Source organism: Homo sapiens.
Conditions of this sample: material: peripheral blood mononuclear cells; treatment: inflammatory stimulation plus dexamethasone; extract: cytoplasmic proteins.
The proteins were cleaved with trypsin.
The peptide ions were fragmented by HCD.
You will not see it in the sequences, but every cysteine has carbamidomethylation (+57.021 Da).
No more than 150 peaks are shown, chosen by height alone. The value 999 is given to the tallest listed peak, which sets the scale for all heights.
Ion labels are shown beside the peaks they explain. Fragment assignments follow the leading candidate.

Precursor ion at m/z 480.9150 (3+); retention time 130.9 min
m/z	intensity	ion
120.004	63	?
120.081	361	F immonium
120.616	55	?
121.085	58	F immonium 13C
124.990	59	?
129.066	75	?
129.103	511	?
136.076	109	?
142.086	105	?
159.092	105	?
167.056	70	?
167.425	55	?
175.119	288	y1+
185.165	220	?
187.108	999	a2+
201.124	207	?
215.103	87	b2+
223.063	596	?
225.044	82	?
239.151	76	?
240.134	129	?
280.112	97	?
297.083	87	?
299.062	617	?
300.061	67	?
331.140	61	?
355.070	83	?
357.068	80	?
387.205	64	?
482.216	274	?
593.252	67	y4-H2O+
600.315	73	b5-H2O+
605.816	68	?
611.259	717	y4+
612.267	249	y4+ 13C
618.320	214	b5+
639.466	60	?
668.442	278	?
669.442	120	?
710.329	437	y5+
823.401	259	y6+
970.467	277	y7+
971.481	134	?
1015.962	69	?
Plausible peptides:
- DVQKFLVECFR (99%)
Backbone bonds with an ion: 6 of 10
Organism: Homo sapiens